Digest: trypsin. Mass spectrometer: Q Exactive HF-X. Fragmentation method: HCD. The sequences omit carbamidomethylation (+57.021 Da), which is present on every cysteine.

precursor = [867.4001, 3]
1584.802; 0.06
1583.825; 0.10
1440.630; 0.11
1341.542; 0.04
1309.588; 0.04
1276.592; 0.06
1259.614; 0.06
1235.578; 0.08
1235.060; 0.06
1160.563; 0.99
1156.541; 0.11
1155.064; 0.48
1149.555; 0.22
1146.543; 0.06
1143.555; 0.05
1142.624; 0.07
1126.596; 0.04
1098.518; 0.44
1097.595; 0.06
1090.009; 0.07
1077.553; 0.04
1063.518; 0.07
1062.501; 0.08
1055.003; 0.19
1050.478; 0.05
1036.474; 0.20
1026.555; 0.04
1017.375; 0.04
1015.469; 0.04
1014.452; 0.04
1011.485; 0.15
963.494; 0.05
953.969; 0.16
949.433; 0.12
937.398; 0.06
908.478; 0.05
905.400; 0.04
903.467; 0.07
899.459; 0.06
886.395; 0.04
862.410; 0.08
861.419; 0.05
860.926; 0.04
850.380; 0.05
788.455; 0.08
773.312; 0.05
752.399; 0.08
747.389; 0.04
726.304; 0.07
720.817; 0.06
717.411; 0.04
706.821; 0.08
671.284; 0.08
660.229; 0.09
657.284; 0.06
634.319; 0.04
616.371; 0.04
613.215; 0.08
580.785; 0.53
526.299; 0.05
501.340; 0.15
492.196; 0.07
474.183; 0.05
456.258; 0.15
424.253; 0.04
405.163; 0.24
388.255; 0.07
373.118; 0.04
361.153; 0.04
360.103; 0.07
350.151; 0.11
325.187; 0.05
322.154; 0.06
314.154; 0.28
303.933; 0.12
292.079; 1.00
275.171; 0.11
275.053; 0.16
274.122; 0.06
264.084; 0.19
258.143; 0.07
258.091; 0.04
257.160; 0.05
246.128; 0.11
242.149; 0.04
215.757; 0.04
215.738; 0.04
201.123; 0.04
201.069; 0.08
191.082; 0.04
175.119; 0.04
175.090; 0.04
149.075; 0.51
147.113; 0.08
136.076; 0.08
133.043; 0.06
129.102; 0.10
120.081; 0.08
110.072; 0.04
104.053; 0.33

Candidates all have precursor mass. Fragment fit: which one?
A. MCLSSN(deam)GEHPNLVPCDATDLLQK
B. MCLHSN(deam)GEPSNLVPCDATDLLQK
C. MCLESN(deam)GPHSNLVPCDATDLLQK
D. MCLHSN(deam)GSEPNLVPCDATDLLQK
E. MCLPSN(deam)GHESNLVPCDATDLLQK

MCLSSN(deam)GEHPNLVPCDATDLLQK, choice A. The b and y ions that match come to 28 for A, 21 for B, 21 for C, 23 for D and 21 for E.

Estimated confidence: 98%
Assigned peaks: {"147.113": "y1", "275.171": "y2", "388.255": "y3", "501.340": "y4", "616.371": "y5", "717.411": "y6", "788.455": "y7", "903.467": "y8", "1063.518": "y9", "1160.563": "y10", "580.785": "y10²⁺", "1259.614": "y11", "1583.825": "y14", "860.926": "y15²⁺", "953.969": "y17²⁺", "1011.485": "y18²⁺", "1055.003": "y19²⁺", "1098.518": "y20²⁺", "1155.064": "y21²⁺", "1235.060": "y22²⁺", "292.079": "b2", "405.163": "b3", "492.196": "b4", "1017.375": "b9", "1341.542": "b12", "671.284": "b12²⁺", "1440.630": "b13", "720.817": "b13²⁺", "129.102": "y1-H2O", "257.160": "y2-H2O", "258.143": "y2-NH3", "1143.555": "y10-NH3", "1090.009": "y20-NH3²⁺", "1146.543": "y21-NH3²⁺", "474.183": "b4-H2O", "264.084": "a2", "201.123": "internal LS", "242.149": "internal LQ", "246.128": "internal CL-CO", "258.091": "internal PC", "274.122": "internal CL", "325.187": "internal PNL", "361.153": "internal CLS", "373.118": "internal PCD", "424.253": "internal PNLV", "660.229": "internal PCDATD", "104.053": "M immonium", "110.072": "H immonium", "133.043": "C(cam) immonium"}